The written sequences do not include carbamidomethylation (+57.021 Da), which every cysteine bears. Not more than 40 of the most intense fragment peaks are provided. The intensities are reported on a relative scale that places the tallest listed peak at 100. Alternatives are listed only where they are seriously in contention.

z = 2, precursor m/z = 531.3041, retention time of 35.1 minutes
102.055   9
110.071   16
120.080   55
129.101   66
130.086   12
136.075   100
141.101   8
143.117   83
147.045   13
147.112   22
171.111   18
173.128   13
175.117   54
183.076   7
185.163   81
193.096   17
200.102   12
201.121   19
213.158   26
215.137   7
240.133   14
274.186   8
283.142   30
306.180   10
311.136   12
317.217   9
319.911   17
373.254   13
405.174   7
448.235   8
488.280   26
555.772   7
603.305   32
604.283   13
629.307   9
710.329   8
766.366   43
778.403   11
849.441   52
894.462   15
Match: LVAGFEQAVK
ID confidence: very high, 99%
PTMs: none
Formula: C49H80N12O14
Theoretical neutral mass: 1060.5917 Da
Matched intensity: 38%
Backbone bonds with an ion: 5 of 9
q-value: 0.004
Observed mass: 1060.594 Da
Identified fragments: {"Imm-E": 102.055, "Imm-F": 120.080, "y1-H2O": 129.101, "y1-NH3": 130.086, "y1": 147.112, "a2": 185.163, "b2": 213.158, "y3": 317.217, "FEQ internal": 405.174, "b5": 488.280, "y7": 778.403, "y8": 849.441}

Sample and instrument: The protease here was trypsin. The measurements were made on Q Exactive HF-X.